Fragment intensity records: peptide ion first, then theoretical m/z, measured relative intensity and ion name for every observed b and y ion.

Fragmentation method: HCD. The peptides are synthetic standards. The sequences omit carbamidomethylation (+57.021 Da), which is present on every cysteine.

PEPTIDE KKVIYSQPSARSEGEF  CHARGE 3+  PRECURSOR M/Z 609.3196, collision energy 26
[129.102,3] [b2²⁺] [166.086,52] [y1] [257.197,2] [b2] [295.129,1] [y2] [352.150,1] [y3]
[356.266,3] [b3] [360.226,3] [b6²⁺] [424.255,44] [b7²⁺] [469.350,5] [b4] [472.782,4] [b8²⁺]
[490.228,81] [y9²⁺] [516.298,4] [b9²⁺] [551.816,1] [b10²⁺] [629.867,2] [b11²⁺] [632.413,8] [b5]
[673.383,2] [b12²⁺] [679.305,2] [y12²⁺] [719.445,6] [b6] [724.326,3] [y6] [737.904,9] [b13²⁺]
[766.415,10] [b14²⁺] [795.363,7] [y7] [830.936,100] [b15²⁺] [847.504,30] [b7] [849.428,1] [y15²⁺]
[882.395,9] [y8] [979.448,77] [y9]

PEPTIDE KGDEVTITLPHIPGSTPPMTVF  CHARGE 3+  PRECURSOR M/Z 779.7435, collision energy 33
[166.086,37] [y1] [265.155,30] [y2] [301.151,6] [b3] [366.202,2] [y3] [422.724,6] [b8²⁺]
[430.193,2] [b4] [479.266,2] [b9²⁺] [527.793,2] [b10²⁺] [529.262,14] [b5] [594.296,6] [y5]
[596.322,100] [b11²⁺] [630.309,7] [b6] [642.326,2] [y12²⁺] [652.864,59] [b12²⁺] [691.348,26] [y6]
[701.390,2] [b13²⁺] [729.901,8] [b14²⁺] [743.393,14] [b7] [773.417,13] [b15²⁺] [823.941,70] [b16²⁺]
[844.441,13] [b8] [854.461,3] [y16²⁺] [872.467,3] [b17²⁺] [920.994,2] [b18²⁺] [957.525,37] [b9]
[986.514,9] [b19²⁺] [1037.038,6] [b20²⁺] [1054.578,5] [b10] [1191.637,9] [b11] [1304.721,31] [b12]

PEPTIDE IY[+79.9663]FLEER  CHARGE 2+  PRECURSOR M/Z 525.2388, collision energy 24
[175.119,8] [y1] [304.162,28] [y2] [357.121,74] [b2] [433.204,25] [y3] [504.189,24] [b3]
[546.288,20] [y4] [617.273,11] [b4] [693.357,100] [y5] [746.316,7] [b5] [875.359,1] [b6]
[936.386,58] [y6]

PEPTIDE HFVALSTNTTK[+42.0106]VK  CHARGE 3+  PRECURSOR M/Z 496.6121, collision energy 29
[147.113,14] [y1] [246.181,10] [y2] [285.135,26] [b2] [328.182,4] [b6²⁺] [384.203,19] [b3]
[416.287,19] [y3] [455.240,100] [b4] [486.251,3] [b9²⁺] [517.334,42] [y4] [568.324,62] [b5]
[618.382,44] [y5] [655.356,18] [b6] [732.425,39] [y6] [756.404,4] [b7] [833.473,9] [y7]
[870.447,4] [b8] [920.505,6] [y8]

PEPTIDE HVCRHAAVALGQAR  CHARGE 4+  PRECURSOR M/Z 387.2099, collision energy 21
[175.119,2] [y1] [216.122,2] [y4²⁺] [237.135,2] [b2] [246.156,8] [y2] [272.664,5] [y5²⁺]
[278.138,1] [b7³⁺] [311.161,3] [b8³⁺] [334.840,6] [b9³⁺] [374.215,10] [y3] [381.185,5] [b6²⁺]
[416.703,23] [b7²⁺] [431.236,56] [y4] [466.238,38] [b8²⁺] [501.756,100] [b9²⁺] [544.320,12] [y5]
[558.298,5] [b10²⁺] [586.809,4] [b11²⁺] [615.357,3] [y6]

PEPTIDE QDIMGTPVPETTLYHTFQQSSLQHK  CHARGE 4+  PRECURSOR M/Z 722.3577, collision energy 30
[147.113,11] [y1] [244.093,8] [b2] [284.172,5] [y2] [357.177,13] [b3] [488.217,3] [b4]
[646.286,28] [b6] [682.341,59] [y17³⁺] [743.339,3] [b7] [752.371,10] [y12²⁺] [800.405,3] [y21³⁺]
[827.437,5] [y7] [842.408,13] [b8] [859.436,8] [y14²⁺] [909.960,26] [y15²⁺] [955.496,5] [y8]
[974.482,18] [y16²⁺] [1023.008,100] [y17²⁺] [1102.564,5] [y9] [1121.069,5] [y19²⁺] [1203.612,10] [y10]

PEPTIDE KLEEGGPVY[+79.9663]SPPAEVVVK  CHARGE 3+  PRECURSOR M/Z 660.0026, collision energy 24
[147.113,3] [y1] [246.181,2] [y2] [345.250,2] [y3] [356.187,7] [b7²⁺] [371.229,6] [b3]
[405.721,2] [b8²⁺] [419.755,100] [y8²⁺] [444.318,2] [y4] [463.271,9] [y9²⁺] [500.271,3] [b4]
[527.236,42] [b9²⁺] [570.752,19] [b10²⁺] [573.361,1] [y5] [584.786,1] [y10²⁺] [614.314,14] [b6]
[619.279,5] [b11²⁺] [634.320,1] [y11²⁺] [644.398,3] [y6] [682.847,5] [y12²⁺] [711.367,2] [b7]
[741.451,56] [y7] [804.389,1] [y15²⁺] [810.436,53] [b8] [817.379,2] [b15²⁺] [838.503,69] [y8]
[866.913,1] [b16²⁺] [868.911,1] [y16²⁺] [925.535,25] [y9] [1053.465,13] [b9] [1140.497,39] [b10]
[1168.565,9] [y10]